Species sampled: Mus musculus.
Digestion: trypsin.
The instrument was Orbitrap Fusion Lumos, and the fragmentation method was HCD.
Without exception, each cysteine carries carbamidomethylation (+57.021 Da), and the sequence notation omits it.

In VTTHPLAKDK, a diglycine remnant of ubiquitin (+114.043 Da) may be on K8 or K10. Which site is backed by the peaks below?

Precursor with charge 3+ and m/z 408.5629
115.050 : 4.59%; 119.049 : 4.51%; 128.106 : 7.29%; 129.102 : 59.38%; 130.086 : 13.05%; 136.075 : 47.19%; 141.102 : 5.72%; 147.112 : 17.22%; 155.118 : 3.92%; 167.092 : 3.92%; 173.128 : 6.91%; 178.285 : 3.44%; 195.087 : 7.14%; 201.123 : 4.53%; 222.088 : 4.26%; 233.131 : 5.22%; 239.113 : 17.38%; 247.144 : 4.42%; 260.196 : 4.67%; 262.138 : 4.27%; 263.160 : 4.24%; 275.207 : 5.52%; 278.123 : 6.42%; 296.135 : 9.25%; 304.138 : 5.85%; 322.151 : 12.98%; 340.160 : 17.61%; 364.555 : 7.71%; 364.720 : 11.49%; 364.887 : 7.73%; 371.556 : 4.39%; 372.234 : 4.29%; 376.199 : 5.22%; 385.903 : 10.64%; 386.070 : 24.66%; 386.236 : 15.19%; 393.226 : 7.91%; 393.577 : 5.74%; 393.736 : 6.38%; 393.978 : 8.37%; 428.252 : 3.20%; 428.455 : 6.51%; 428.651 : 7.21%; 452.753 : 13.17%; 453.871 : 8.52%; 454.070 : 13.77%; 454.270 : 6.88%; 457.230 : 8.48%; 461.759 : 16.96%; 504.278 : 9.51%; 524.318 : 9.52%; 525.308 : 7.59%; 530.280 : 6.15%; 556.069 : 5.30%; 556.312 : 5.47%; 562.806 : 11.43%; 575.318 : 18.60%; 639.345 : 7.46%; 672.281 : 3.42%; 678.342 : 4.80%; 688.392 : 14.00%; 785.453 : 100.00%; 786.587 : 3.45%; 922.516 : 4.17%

K8 accounts for y1 at 147.112 and y2 at 262.138, which K10 cannot do. The residue carrying it is K8: VTTHPLAK(gg)DK.

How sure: 99%
Assigned peaks: 129.102 [y1-H2O] | 130.086 [y1-NH3] | 147.112 [y1] | 173.128 [a2] | 201.123 [b2] | 262.138 [y2] | 322.151 [int. TTH-H2O] | 340.160 [int. TTH] | 393.226 [y6(2+)] | 452.753 [y7-H2O(2+)] | 461.759 [y7(2+)] | 504.278 [y3] | 524.318 [int. PLAK(gg)] | 530.280 [b9-H2O(2+)] | 562.806 [y9(2+)] | 575.318 [y4] | 639.345 [int. PLAK(gg)D] | 688.392 [y5] | 785.453 [y6] | 922.516 [y7]